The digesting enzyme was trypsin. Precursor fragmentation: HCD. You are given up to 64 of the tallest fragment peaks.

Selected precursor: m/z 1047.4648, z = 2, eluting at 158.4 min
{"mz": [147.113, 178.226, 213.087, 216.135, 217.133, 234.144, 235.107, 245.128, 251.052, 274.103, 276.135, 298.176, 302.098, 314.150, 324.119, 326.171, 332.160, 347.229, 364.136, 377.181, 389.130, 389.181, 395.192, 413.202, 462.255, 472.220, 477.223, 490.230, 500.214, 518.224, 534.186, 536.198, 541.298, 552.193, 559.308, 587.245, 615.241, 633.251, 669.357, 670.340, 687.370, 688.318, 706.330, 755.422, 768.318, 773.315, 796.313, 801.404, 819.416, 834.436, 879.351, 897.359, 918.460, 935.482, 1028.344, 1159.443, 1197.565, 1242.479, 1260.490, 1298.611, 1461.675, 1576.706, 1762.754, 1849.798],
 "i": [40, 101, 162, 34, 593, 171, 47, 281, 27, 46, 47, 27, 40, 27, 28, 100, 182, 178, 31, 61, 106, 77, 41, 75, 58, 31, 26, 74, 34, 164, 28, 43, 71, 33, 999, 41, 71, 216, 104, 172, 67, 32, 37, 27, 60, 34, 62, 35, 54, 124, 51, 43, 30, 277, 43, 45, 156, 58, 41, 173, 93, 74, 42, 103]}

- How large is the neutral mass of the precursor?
  The m/z less the proton mass (1.00728), all multiplied by 2, is 2092.915 Da.

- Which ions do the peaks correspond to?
  559.31 [y5]; 217.13 [a2]; 245.13 [b2]; 935.48 [y8]; 633.25 [b6]; 332.16 [b3]; 347.23 [y3]; 1298.61 [y11]; 670.34 [y6-17]; 234.14 [y2]; 518.22 [b5]; 213.09 [internal-PD]; 1197.57 [y10]; 834.44 [y7]; 389.13 [internal-SGED]; 669.36 [y6-18]; 1849.80 [y16]; 326.17 [internal-PDL]; 1461.68 [y12]; 389.18 [b4]; 413.20 [internal-PDLS]; 490.23 [a5]; 1576.71 [y13]; 541.30 [y5-18]; 615.24 [b6-18]; 687.37 [y6]; 796.31 [b7]; 377.18 [internal-TFQ]; 768.32 [a7]; 1242.48 [b11-18]; 462.26 [y4]; 879.35 [b8-18]; 235.11 [internal-FS]; 276.14 [internal-FQ]; 274.10 [internal-SGE]; 1159.44 [b10]; 897.36 [b8]; 1028.34 [b9-18]; 1762.75 [y15]; 1260.49 [b11]; 302.10 [internal-GED]; 147.11 [y1]; 500.21 [b5-18]; 216.14 [y2-18]; 364.14 [internal-TC(+45.99)I]; 918.46 [y8-17]; 251.05 [internal-TC(+45.99)]; 314.15 [b3-18]

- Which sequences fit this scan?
  PFSGEDYTC(+45.99)ITFQPDLSK - 0.99

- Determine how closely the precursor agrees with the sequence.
  The theoretical m/z is 1047.4634, which gives an error of +1.4 ppm.